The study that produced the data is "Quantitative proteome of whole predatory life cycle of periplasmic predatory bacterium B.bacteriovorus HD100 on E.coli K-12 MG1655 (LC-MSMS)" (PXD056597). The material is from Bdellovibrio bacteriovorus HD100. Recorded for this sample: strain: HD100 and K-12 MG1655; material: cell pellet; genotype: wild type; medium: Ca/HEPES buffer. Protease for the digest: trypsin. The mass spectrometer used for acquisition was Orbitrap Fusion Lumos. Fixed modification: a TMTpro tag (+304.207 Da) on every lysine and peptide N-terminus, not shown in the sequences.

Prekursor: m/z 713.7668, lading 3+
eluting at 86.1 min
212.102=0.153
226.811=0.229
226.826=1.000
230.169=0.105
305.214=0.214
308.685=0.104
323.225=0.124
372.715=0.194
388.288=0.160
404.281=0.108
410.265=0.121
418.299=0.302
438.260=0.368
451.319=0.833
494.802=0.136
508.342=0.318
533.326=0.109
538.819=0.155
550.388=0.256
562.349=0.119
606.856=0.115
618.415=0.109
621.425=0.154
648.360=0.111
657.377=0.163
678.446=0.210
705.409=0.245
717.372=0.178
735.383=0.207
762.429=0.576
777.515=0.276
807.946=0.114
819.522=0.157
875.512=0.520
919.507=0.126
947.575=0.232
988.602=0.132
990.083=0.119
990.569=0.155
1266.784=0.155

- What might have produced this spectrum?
  DITQLISTSVVQVK (prob. 99%)

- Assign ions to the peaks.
  - y1, 451.319
- y2, 550.388
- y3, 678.446
- y4, 777.515
- b2, 533.326
- b4, 762.429
- b5, 875.512
- b6, 988.602
- intact tag, 305.214

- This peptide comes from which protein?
  MCP chemotaxis protein (MCP, Q6MKA3), residues 499 to 512.